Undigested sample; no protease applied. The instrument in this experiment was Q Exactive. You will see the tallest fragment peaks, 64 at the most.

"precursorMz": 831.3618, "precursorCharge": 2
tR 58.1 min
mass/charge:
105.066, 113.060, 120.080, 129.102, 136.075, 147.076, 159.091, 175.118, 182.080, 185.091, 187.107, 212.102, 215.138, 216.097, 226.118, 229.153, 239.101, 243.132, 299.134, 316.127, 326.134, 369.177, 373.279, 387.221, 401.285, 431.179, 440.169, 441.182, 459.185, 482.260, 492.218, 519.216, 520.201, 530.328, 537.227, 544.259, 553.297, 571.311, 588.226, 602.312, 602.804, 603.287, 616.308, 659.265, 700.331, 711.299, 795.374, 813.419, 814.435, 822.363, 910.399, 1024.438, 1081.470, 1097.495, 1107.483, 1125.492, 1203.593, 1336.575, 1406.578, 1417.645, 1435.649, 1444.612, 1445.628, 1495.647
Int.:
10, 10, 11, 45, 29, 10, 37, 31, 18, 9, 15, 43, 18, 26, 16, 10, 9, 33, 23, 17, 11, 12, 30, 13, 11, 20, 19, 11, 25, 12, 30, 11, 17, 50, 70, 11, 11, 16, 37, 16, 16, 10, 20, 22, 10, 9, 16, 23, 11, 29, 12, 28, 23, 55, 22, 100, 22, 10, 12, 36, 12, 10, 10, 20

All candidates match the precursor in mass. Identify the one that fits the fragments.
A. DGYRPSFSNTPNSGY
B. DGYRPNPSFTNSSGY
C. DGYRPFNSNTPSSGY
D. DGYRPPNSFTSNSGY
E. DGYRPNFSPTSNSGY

Pick A, DGYRPSFSNTPNSGY. Match counts for b and y ions: 10 for A, 5 for B, 5 for C, 6 for D and 6 for E.

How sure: very high, 99%
Peak assignments: {"b_10": 1125.49, "y_5": 537.23, "a_10": 1097.50, "b_4": 492.22, "p-H2O++": 822.36, "immonium Y": 136.08, "b_9": 1024.44, "int(PNS)": 299.13, "b_10-H2O": 1107.48, "b_6-NH3": 659.27, "y_4": 440.17, "y_1": 182.08, "y_5-NH3": 520.20, "b_8": 910.40, "b_13-NH3": 1406.58, "immonium F": 120.08, "y_5-H2O": 519.22, "y_3": 326.13, "b_12": 1336.58, "y_2": 239.10}